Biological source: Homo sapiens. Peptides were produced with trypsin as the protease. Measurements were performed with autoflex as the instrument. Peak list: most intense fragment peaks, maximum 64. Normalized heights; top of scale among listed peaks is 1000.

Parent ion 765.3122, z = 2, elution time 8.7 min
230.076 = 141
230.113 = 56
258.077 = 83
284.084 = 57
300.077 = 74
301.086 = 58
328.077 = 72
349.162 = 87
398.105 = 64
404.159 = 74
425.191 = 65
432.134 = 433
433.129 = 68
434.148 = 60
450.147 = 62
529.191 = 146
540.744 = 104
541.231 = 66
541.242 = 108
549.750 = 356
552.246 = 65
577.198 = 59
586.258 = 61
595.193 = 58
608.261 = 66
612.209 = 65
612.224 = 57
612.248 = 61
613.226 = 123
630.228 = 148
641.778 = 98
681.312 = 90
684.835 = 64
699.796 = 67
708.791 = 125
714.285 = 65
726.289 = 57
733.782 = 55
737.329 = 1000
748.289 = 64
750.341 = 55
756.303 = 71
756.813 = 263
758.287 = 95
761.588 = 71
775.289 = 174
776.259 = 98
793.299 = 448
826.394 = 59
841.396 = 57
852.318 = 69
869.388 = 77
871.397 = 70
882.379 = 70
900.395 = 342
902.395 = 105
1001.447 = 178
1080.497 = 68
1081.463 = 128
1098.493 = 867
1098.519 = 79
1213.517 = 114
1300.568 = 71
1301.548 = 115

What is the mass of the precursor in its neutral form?
The neutral mass is 1528.610 Da, from (m/z − 1.00728) × 2.

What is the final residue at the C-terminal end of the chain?
Residue: asparagine (N).

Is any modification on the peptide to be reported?
None to report.

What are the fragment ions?
- b2, 230.076
- y2, 230.113
- b3-NH3, 300.077
- y3-H2O, 349.162
- b4, 432.134
- b5, 529.191
- y10-H2O^2+, 540.744
- y10-NH3^2+, 541.242
- y10^2+, 549.750
- y5, 552.246
- b6-H2O, 612.224
- b6, 630.228
- y12-H2O^2+, 641.778
- y7, 737.329
- p-H2O^2+, 756.303
- b7-H2O, 775.289
- b7-NH3, 776.259
- b7, 793.299
- y8, 900.395
- y9, 1001.447
- y10-H2O, 1080.497
- y10-NH3, 1081.463
- y10, 1098.493
- y11, 1213.517
- y12, 1300.568

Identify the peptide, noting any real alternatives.
1) NDSDPTYGQQGHPN [99%]

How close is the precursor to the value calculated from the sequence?
Computed m/z 765.3162, giving -5.2 ppm error.

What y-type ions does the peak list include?
y2, y5, y7, y8, y9, y10, y11 and y12.